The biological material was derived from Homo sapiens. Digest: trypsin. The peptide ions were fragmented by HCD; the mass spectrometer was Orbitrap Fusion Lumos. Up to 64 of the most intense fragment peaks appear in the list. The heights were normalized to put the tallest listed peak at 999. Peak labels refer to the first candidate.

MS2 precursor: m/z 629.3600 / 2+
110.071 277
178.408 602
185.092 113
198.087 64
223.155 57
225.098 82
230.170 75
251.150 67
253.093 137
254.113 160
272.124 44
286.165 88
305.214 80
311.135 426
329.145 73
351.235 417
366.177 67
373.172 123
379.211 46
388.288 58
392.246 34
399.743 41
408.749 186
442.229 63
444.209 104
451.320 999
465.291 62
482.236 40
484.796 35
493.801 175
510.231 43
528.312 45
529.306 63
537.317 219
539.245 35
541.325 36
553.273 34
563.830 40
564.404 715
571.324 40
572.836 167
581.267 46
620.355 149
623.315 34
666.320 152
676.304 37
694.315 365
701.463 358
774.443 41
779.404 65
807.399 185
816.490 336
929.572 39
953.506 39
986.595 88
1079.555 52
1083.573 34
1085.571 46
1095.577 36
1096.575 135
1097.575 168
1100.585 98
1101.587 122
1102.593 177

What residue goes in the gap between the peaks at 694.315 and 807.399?
Here the gap is 113.084, a match for leucine or isoleucine (L/I) with its residue mass of 113.084.

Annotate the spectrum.
451.320 y1 +K(tmtpro)
564.404 y2 +L
701.463 y3 +H
816.490 y4 +D
408.749 y4²⁺
929.572 y5 +L
465.291 y5²⁺
986.595 y6 +G
493.801 y6²⁺
537.317 y7²⁺ +S
572.836 y8²⁺ +A
185.092 b2 +(ac)-AA
272.124 b3 +S
329.145 b4 +G
442.229 b5 +L
694.315 b7 +DH
807.399 b8 +L
399.743 y4-H2O²⁺
484.796 y6-H2O²⁺
528.312 y7-H2O²⁺
563.830 y8-H2O²⁺
254.113 b3-H2O
311.135 b4-H2O
539.245 b6-H2O
676.304 b7-H2O
666.320 a7
779.404 a8
620.355 prec-H2O²⁺
223.155 HL-CO internal
225.098 DH-CO internal
251.150 HL internal
253.093 DH internal
366.177 LDH internal
373.172 SGLD internal
110.071 Imm-H
305.214 intact tag

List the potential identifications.
(ac)-AASGLDHLK(tmtpro) (high)

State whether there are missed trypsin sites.
There are none.

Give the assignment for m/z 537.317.
m/z 537.317 is due to y7²⁺, that is, the last 7 residues (SGLDHLK), charge 2+.